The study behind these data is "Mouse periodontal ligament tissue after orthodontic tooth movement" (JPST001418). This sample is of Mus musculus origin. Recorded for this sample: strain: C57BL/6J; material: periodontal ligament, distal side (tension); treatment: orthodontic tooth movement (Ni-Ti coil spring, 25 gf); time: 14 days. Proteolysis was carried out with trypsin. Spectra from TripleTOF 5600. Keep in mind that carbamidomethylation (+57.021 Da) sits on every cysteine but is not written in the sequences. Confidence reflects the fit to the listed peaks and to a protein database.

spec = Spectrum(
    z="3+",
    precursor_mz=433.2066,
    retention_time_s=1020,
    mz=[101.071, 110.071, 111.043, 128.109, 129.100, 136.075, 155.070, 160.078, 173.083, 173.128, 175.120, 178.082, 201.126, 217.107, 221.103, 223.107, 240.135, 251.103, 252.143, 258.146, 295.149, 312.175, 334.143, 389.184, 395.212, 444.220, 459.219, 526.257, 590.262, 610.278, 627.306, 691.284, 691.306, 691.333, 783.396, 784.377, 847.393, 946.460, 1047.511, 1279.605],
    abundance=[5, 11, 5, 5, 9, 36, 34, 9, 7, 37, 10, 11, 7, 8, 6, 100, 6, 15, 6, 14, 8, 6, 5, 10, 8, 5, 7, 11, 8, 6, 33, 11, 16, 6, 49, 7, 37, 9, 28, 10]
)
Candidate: SYTVGVTMM[+15.9949]HR (confidence 0.90) or SYTVGVTM[+15.9949]MHR (confidence 0.05)
Chemical formula: C54H88N16O17S2 | Monoisotopic mass: 1296.5955 Da | Mass error: +1.9 ppm | Intensity explained: 74% | Backbone bonds with an ion: 8 of 10 | Protein match: Serpin H1 (Serpinh1, P19324) | Location: 228-238 | Taxon: Mus musculus
Fragment assignments, assuming the first:
immonium H 110.071
immonium Y 136.075
int TV-CO 173.128
y1 175.120
int TV 201.126
a2 223.107
int TVG-H2O 240.135
b2 251.103
int TVG 258.146
y2-NH3 295.149
y2 312.175
b3-H2O 334.143
int GVTM 389.184
y3 459.219
y4-CH4SO 526.257
y4 590.262
y5-CH4SO 627.306
y5 691.306
y7-CH4SO 783.396
y7 847.393
y8 946.460
y9 1047.511